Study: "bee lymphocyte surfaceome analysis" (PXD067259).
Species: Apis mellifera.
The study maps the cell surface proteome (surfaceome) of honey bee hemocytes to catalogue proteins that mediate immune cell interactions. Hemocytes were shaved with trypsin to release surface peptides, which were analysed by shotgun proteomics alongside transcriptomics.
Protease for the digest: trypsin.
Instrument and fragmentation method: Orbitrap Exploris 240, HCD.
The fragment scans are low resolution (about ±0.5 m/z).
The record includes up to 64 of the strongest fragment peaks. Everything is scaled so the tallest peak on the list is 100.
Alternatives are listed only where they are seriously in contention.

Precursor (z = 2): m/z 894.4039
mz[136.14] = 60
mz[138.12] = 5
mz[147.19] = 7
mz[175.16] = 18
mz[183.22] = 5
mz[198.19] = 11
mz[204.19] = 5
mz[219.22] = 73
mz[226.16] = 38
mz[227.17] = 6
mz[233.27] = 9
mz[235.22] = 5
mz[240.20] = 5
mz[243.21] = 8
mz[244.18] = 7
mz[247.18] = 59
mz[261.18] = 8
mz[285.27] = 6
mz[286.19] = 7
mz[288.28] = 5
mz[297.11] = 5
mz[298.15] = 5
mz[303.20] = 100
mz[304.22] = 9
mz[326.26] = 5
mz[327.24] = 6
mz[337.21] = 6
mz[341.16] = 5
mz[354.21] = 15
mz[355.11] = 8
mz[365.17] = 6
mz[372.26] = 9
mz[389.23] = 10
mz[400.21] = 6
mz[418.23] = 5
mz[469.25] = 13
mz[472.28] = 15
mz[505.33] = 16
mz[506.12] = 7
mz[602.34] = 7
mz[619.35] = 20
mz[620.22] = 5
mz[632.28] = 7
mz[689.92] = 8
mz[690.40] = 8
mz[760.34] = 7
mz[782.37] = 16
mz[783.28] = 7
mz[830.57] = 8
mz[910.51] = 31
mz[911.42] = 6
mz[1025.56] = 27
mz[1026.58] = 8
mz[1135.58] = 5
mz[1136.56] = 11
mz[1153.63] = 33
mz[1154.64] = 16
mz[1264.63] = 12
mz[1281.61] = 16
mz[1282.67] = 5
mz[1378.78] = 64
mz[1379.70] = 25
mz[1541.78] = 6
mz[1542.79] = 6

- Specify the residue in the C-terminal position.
  Arginine (R).

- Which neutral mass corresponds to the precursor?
  Take the m/z, subtract 1.00728, multiply what remains by 2, and you get 1786.793 Da.

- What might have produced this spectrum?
  FVYPQQDQYNSDQR, probability 99%

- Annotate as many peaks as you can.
  136.14 -> imm Y, 175.16 -> y1, 219.22 -> a2, 247.18 -> b2, 285.27 -> y2-H2O, 286.19 -> y2-NH3, 303.20 -> y2, 400.21 -> y3-H2O, 418.23 -> y3, 505.33 -> y4, 602.34 -> y5-NH3, 619.35 -> y5, 620.22 -> y5 M+1, 689.92 -> y11++, 782.37 -> y6, 783.28 -> y6 M+1, 910.51 -> y7, 911.42 -> y7 M+1, 1025.56 -> y8, 1026.58 -> y8 M+1, 1135.58 -> y9-H2O, 1136.56 -> y9-NH3, 1153.63 -> y9, 1154.64 -> y9 M+1, 1264.63 -> y10-NH3, 1281.61 -> y10, 1282.67 -> y10 M+1, 1378.78 -> y11, 1379.70 -> y11 M+1, 1541.78 -> y12, 1542.79 -> y12 M+1

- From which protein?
  DnaJ homolog subfamily C member 11 (409991, A0A7M7R487), residues 468 to 481.

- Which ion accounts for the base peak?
  m/z 303.20 is labelled y2, which refers to the last 2 residues (QR), charge 1+.

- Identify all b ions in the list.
  b2.

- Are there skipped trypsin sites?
  Count: 0.